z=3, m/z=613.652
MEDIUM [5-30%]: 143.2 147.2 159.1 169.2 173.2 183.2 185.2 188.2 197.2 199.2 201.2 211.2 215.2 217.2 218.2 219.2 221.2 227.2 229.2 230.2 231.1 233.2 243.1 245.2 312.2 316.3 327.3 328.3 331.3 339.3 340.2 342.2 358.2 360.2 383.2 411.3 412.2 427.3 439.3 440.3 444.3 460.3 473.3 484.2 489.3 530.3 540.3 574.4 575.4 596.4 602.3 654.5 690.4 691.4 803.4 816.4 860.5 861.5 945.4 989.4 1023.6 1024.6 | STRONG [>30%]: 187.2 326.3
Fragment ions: [(147.2, "y1 +K"), (218.2, "y2 +A"), (331.3, "y3 +I"), (460.3, "y4 +E"), (575.4, "y5 +D"), (690.4, "y6 +D"), (803.4, "y7 +I"), (860.5, "y8 +G"), (1023.6, "y9 +Y"), (215.2, "b2 +TI"), (312.2, "b3 +P"), (540.3, "b5 +LD"), (816.4, "b7 +IY"), (201.2, "y2-NH3"), (197.2, "b2-H2O"), (187.2, "a2"), (691.4, "y6 13C"), (861.5, "y8 13C"), (1024.6, "y9 13C")]
Sequence: TIPLDIYYGIDDEIAK, 99%
Chemical formula: C85H131N17O28
Calculated monoisotopic mass: 1837.9349 Da
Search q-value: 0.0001
Protein: Succinate--CoA ligase [GDP-forming] subunit beta, mitochondrial (LOC725169, A0A7M7L8V2)
Organism: Apis mellifera
Observed mass: 1837.934 Da
Order not fixed by the main ion series: T1-I2, L4-D5, I6-Y7

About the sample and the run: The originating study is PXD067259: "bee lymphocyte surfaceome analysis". organism=Apis mellifera. Digestion of the proteins employed trypsin. Mass spectrometer: Orbitrap Exploris 240. Fragmentation method: HCD. Fragment tolerance: 0.5 m/z.